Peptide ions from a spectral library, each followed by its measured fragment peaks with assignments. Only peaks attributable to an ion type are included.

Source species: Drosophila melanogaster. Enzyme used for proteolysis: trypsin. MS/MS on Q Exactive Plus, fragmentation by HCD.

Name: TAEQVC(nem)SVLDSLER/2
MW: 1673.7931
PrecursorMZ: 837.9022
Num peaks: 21
145.097 18 a2
173.092 32 b2
175.119 39 y1
302.135 19 b3
329.145 8 int AEQ
339.167 9 int EQV-H2O
357.178 7 int EQV
430.192 26 b4
501.267 6 a5
504.277 26 y4
511.252 7 b5-H2O
529.261 15 b5
619.304 17 y5
678.334 10 y11-H2O(2+)
732.387 38 y6
831.455 14 y7
918.490 33 y8
1146.546 100 y9
1245.614 45 y10
1373.677 16 y11
1502.718 8 y12
ID confidence: 99%

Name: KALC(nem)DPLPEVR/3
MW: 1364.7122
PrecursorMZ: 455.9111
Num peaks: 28
102.056 3 immonium E
112.087 4 immonium R-NH3
157.134 4 int AL-CO
158.093 3 y1-NH3
175.119 16 y1
185.129 2 int AL
199.108 2 int PE-CO
201.123 4 int EV-CO
227.102 4 int PE
229.118 2 int EV
250.645 33 y4(2+)
257.161 2 y2-NH3
271.144 2 b4(2+)
274.187 29 y2
313.223 2 b3
326.170 2 int DPL
328.657 2 b5(2+)
377.183 5 b6(2+)
403.229 7 y3
482.271 2 y4-H2O
483.256 6 y4-NH3
500.283 100 y4
528.210 2 int ALC(nem)D
541.280 6 b4
638.296 10 b5-H2O
656.308 47 b5
753.360 17 b6
866.444 5 b7
ID confidence: 99%

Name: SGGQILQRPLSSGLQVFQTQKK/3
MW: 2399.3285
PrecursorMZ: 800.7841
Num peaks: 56
173.129 5 int LS-CO
186.088 14 int GQ
199.181 9 int IL-CO
201.124 14 int LS
202.083 9 b3
227.176 7 int IL
242.150 8 int QI
243.109 6 int GGQ
275.208 7 y2
299.172 6 int GQI
302.147 6 a4
330.141 49 b4
341.219 9 int LQV
415.230 14 a5
426.199 7 b5-NH3
439.759 10 y7(2+)
443.225 22 b5
494.783 8 y8-H2O(2+)
495.275 9 y8-NH3(2+)
503.787 9 y8(2+)
504.317 13 y4
539.284 6 b6-NH3
556.310 10 b6
560.331 7 y9(2+)
588.843 7 y10(2+)
632.343 6 b13-H2O(2+)
632.372 9 y5
641.349 6 b13(2+)
641.853 8 b13(2+) M+1
697.892 11 b14(2+)
752.766 18 y20(3+)
761.921 14 b15(2+)
771.772 8 y21(3+)
779.442 56 y6
794.784 9 parent-H2O(3+)
795.113 23 parent-NH3(3+)
811.457 9 b16(2+)
840.469 20 b8
858.991 28 y15(2+)
878.510 41 y7
914.509 17 y16-NH3(2+)
923.022 38 y16(2+)
971.051 11 y17-NH3(2+)
979.563 100 y17(2+)
989.545 7 y8-NH3
1006.569 32 y8
1027.595 10 y18-NH3(2+)
1036.105 51 y18(2+)
1050.611 9 b10
1128.644 6 y20(2+)
1137.637 6 b11
1176.678 6 y10
1281.689 9 b13
1350.747 10 y12
1394.781 15 b14
1560.871 6 y14
ID confidence: 99%